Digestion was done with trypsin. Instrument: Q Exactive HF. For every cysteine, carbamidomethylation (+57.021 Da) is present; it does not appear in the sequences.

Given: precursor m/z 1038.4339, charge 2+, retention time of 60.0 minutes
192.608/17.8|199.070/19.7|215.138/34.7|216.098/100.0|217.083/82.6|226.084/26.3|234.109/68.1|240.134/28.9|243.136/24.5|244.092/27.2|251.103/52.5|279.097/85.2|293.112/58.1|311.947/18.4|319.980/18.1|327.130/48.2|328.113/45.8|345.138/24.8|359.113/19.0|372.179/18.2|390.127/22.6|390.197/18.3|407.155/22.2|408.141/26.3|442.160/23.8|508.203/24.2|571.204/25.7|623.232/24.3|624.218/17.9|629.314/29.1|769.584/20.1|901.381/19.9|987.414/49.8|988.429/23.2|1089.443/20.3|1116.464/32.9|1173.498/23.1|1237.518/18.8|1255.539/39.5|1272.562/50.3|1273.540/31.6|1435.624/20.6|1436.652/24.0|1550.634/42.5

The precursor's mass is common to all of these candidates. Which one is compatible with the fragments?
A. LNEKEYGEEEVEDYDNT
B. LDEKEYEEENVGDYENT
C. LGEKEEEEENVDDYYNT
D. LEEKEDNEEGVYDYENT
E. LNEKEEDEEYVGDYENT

Best fit: D
Compare the matched b and y ions: 1 for A, 3 for B, 1 for C, 11 for D and 6 for E.

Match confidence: 0.99
Fragment annotation: 234.109 y2, 1089.443 y9, 243.136 b2, 372.179 b3, 629.314 b5, 987.414 b8, 1116.464 b9, 1173.498 b10, 1272.562 b11, 1435.624 b12, 1550.634 b13, 216.098 y2-H2O, 217.083 y2-NH3, 345.138 y3-H2O, 508.203 y4-H2O, 623.232 y5-H2O, 624.218 y5-NH3, 1255.539 b11-NH3, 215.138 a2, 226.084 int. NE-H2O, 244.092 int. NE, 251.103 int. YD-CO, 279.097 int. YD, 293.112 int. YE, 407.155 int. YEN, 408.141 int. DYE, 442.160 int. YDY, 571.204 int. YDYE